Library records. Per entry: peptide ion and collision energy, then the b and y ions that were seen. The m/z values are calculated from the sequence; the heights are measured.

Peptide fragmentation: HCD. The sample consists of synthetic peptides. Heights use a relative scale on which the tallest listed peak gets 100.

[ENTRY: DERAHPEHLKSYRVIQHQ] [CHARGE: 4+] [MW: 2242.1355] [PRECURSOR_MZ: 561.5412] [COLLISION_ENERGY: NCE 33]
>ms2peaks
(147.076, 100%) "y1"
(245.077, 12%) "b2"
(284.135, 23%) "y2"
(305.141, 12%) "b5(2+)"
(353.667, 4%) "b6(2+)"
(401.178, 4%) "b3"
(418.188, 21%) "b7(2+)"
(470.265, 23%) "y11(3+)"
(486.718, 23%) "b8(2+)"
(515.775, 5%) "y8(2+)"
(525.278, 15%) "y4"
(540.606, 10%) "b13(3+)"
(543.260, 9%) "b9(2+)"
(545.630, 65%) "y13(3+)"
(579.823, 16%) "y9(2+)"
(607.307, 9%) "b10(2+)"
(609.274, 86%) "b5"
(611.324, 11%) "b15(3+)"
(636.365, 19%) "y10(2+)"
(654.010, 64%) "b16(3+)"
(699.696, 31%) "b17(3+)"
(704.894, 26%) "y11(2+)"
(769.415, 11%) "y12(2+)"
(817.942, 9%) "y13(2+)"
(835.369, 18%) "b7"
(916.482, 4%) "b15(2+)"
(980.511, 31%) "b16(2+)"

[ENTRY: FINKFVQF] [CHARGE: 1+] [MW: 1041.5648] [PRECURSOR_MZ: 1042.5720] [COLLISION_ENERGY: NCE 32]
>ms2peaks
(261.160, 31%) "b2"
(294.145, 4%) "y2"
(375.203, 41%) "b3"
(393.213, 4%) "y3"
(503.298, 41%) "b4"
(650.366, 100%) "b5"
(668.377, 15%) "y5"
(749.434, 57%) "b6"
(782.420, 11%) "y6"
(877.493, 14%) "b7"

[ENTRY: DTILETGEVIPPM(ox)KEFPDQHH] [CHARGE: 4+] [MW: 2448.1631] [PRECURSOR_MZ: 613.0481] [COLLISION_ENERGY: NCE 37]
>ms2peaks
(156.077, 100%) "y1"
(217.082, 21%) "b2"
(293.136, 7%) "y2"
(317.141, 6%) "y5(2+)"
(330.166, 13%) "b3"
(421.194, 8%) "y3"
(443.250, 6%) "b4"
(460.212, 7%) "y11(3+)"
(519.244, 1%) "y8(2+)"
(536.221, 2%) "y4"
(572.293, 5%) "b5"
(592.761, 2%) "y9(2+)"
(633.274, 16%) "y5"
(641.288, 15%) "y10(2+)"
(673.340, 3%) "b6"
(689.814, 55%) "y11(2+)"
(730.362, 3%) "b7"
(746.356, 7%) "y12(2+)"
(770.900, 1%) "b14(2+)"
(780.342, 6%) "y6"
(859.404, 7%) "b8"
(860.412, 3%) "y14(2+)"
(909.385, 3%) "y7"
(1037.480, 3%) "y8"
(1184.515, 1%) "y9"
(1281.568, 2%) "y10"

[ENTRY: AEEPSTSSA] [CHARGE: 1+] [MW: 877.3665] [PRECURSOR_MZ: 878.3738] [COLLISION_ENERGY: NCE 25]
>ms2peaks
(330.130, 8%) "b3"
(514.214, 8%) "b5"
(549.251, 100%) "y6"
(615.262, 11%) "b6"
(678.294, 13%) "y7"
(702.294, 19%) "b7"
(789.326, 11%) "b8"

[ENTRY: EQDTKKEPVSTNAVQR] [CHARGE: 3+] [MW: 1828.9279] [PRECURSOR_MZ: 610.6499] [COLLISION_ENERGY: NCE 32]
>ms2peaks
(175.119, 10%) "y1"
(258.108, 8%) "b2"
(303.178, 10%) "y2"
(344.690, 3%) "y6(2+)"
(373.135, 2%) "b3"
(388.206, 1%) "y7(2+)"
(402.246, 18%) "y3"
(430.211, 2%) "b7(2+)"
(473.283, 28%) "y4"
(478.738, 2%) "b8(2+)"
(486.267, 18%) "y9(2+)"
(528.272, 4%) "b9(2+)"
(571.788, 1%) "b10(2+)"
(587.326, 38%) "y5"
(614.836, 6%) "y11(2+)"
(678.883, 6%) "y12(2+)"
(688.374, 32%) "y6"
(714.852, 2%) "b13(2+)"
(729.407, 10%) "y13(2+)"
(730.373, 4%) "b6"
(775.406, 100%) "y7"
(786.921, 20%) "y14(2+)"
(859.416, 9%) "b7"
(874.474, 10%) "y8"
(971.527, 20%) "y9"
(1055.537, 1%) "b9"
(1100.569, 5%) "y10"
(1228.664, 2%) "y11"

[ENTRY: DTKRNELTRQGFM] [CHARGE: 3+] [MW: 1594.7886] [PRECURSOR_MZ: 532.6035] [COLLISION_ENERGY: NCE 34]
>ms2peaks
(150.058, 89%) "y1"
(217.082, 10%) "b2"
(251.143, 2%) "b4(2+)"
(297.127, 12%) "y2"
(308.164, 2%) "b5(2+)"
(372.685, 10%) "b6(2+)"
(429.227, 11%) "b7(2+)"
(501.278, 4%) "b4"
(557.802, 12%) "b9(2+)"
(615.321, 2%) "b5"
(621.831, 5%) "b10(2+)"
(626.317, 24%) "y10(2+)"
(638.308, 15%) "y5"
(650.342, 84%) "b11(2+)"
(690.364, 71%) "y11(2+)"
(723.876, 100%) "b12(2+)"
(739.356, 63%) "y6"
(740.888, 6%) "y12(2+)"
(744.363, 8%) "b6"
(852.440, 17%) "y7"
(857.448, 2%) "b7"
(981.482, 1%) "y8"
(1095.525, 2%) "y9"

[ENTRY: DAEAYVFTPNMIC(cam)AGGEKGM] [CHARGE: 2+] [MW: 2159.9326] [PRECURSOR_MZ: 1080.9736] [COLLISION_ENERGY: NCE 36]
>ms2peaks
(187.071, 37%) "b2"
(316.114, 81%) "b3"
(335.175, 18%) "y3"
(387.151, 100%) "b4"
(464.217, 3%) "y4"
(521.239, 5%) "y5"
(550.214, 42%) "b5"
(578.260, 19%) "y6"
(632.778, 5%) "y12(2+)"
(649.283, 32%) "b6"
(796.351, 3%) "b7"
(809.328, 35%) "y8"
(897.399, 2%) "b8"
(922.412, 9%) "y9"
(923.420, 4%) "y17(2+)"
(1053.453, 5%) "y10"
(1167.495, 3%) "y11"
(1264.548, 36%) "y12"
(1365.596, 13%) "y13"
(1512.650, 8%) "b13"
(1611.733, 2%) "y15"

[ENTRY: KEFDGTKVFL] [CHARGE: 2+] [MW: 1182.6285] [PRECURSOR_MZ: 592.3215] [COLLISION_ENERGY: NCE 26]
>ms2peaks
(132.102, 6%) "y1"
(258.145, 10%) "b2"
(279.170, 100%) "y2"
(378.239, 6%) "y3"
(403.706, 3%) "b7(2+)"
(405.213, 10%) "b3"
(453.240, 30%) "b8(2+)"
(463.753, 1%) "y8(2+)"
(506.334, 7%) "y4"
(520.240, 29%) "b4"
(526.774, 97%) "b9(2+)"
(577.262, 3%) "b5"
(607.381, 3%) "y5"
(664.403, 21%) "y6"
(678.309, 18%) "b6"
(779.430, 12%) "y7"
(806.404, 32%) "b7"
(905.473, 56%) "b8"
(926.498, 40%) "y8"
(1052.541, 4%) "b9"
(1055.541, 30%) "y9"

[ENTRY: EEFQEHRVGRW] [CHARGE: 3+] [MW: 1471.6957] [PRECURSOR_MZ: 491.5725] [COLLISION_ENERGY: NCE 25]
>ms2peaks
(205.097, 7%) "y1"
(259.092, 11%) "b2"
(337.198, 8%) "y5(2+)"
(405.728, 29%) "y6(2+)"
(418.220, 3%) "y3"
(470.249, 39%) "y7(2+)"
(517.288, 4%) "y4"
(534.278, 44%) "y8(2+)"
(607.812, 100%) "y9(2+)"
(634.810, 7%) "b10(2+)"
(672.334, 21%) "y10(2+)"

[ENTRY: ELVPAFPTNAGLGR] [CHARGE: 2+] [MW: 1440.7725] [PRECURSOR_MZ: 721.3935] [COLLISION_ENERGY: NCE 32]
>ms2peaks
(175.119, 1%) "y1"
(232.140, 2%) "y2"
(243.134, 51%) "b2"
(342.202, 5%) "b3"
(393.217, 13%) "y8(2+)"
(402.246, 4%) "y4"
(466.751, 23%) "y9(2+)"
(473.283, 3%) "y5"
(550.796, 36%) "y11(2+)"
(587.326, 3%) "y6"
(600.330, 4%) "y12(2+)"
(688.374, 7%) "y7"
(785.426, 100%) "y8"
(932.495, 24%) "y9"
(1003.532, 15%) "y10"
(1100.585, 90%) "y11"
(1199.653, 2%) "y12"

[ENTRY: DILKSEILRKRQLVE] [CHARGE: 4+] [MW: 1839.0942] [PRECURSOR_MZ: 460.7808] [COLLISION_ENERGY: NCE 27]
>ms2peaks
(148.060, 16%) "y1"
(229.118, 9%) "b2"
(385.584, 2%) "y9(3+)"
(456.774, 7%) "b8(2+)"
(457.609, 2%) "y11(3+)"
(494.303, 2%) "b12(3+)"
(500.307, 13%) "y12(3+)"
(521.330, 4%) "y8(2+)"
(531.998, 19%) "b13(3+)"
(538.002, 100%) "y13(3+)"
(565.021, 35%) "b14(3+)"
(575.696, 4%) "y14(3+)"
(577.872, 4%) "y9(2+)"
(642.393, 2%) "y10(2+)"
(676.922, 4%) "b11(2+)"
(685.909, 33%) "y11(2+)"
(749.957, 6%) "y12(2+)"

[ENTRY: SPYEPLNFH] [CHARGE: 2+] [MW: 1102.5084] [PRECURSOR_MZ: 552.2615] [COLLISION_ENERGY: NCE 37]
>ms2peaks
(156.077, 83%) "y1"
(185.092, 51%) "b2"
(303.145, 43%) "y2"
(314.166, 11%) "y5(2+)"
(348.155, 28%) "b3"
(417.188, 38%) "y3"
(477.198, 15%) "b4"
(508.745, 7%) "y8(2+)"
(530.272, 16%) "y4"
(627.325, 100%) "y5"
(756.367, 10%) "y6"
(919.431, 16%) "y7"

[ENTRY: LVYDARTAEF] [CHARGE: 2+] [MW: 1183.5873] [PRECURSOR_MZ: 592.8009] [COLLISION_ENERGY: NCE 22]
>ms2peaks
(166.086, 19%) "y1"
(213.160, 88%) "b2"
(295.129, 6%) "y2"
(376.223, 6%) "b3"
(445.740, 2%) "b8(2+)"
(467.214, 1%) "y4"
(486.725, 24%) "y8(2+)"
(491.250, 3%) "b4"
(510.261, 15%) "b9(2+)"
(536.259, 3%) "y9(2+)"
(562.287, 1%) "b5"
(623.315, 4%) "y5"
(694.352, 10%) "y6"
(718.388, 2%) "b6"
(809.379, 16%) "y7"
(890.473, 8%) "b8"
(972.442, 100%) "y8"
(1019.516, 11%) "b9"
(1071.510, 5%) "y9"